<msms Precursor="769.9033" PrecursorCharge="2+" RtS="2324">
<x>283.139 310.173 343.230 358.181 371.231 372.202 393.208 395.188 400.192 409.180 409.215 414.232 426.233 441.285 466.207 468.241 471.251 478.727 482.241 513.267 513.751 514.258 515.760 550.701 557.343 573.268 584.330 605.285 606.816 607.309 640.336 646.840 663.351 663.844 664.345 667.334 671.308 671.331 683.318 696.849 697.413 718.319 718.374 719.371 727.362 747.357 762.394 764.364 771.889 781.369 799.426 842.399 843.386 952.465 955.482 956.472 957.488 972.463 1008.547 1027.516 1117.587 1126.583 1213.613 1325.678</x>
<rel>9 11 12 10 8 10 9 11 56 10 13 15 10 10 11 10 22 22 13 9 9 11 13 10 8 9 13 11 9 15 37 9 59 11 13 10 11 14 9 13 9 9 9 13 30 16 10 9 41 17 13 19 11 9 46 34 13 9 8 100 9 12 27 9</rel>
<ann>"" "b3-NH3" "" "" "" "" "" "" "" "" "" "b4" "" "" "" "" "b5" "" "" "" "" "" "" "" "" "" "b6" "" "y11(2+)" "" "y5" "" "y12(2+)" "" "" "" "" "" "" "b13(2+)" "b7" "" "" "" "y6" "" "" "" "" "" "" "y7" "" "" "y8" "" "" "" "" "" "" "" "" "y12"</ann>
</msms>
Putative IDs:
1. NVLSGIIDSHENLK (near certain)
Modified residues: none
Formula: C66H111N19O23
Calculated monoisotopic mass: 1537.8100 Da
Bonds covered: 9 of 13
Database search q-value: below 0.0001
Probably co-isolated: NVWIPMKPYYTK (2+), giving 400.192: b3; 671.331: y5; 799.426: y6; 1027.516: y8

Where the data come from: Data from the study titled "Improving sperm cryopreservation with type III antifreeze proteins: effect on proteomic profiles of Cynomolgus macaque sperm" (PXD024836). Sample details: organism: Macaca fascicularis; material: sperm. Peptides were produced with trypsin as the protease. Instrument used: timsTOF Pro.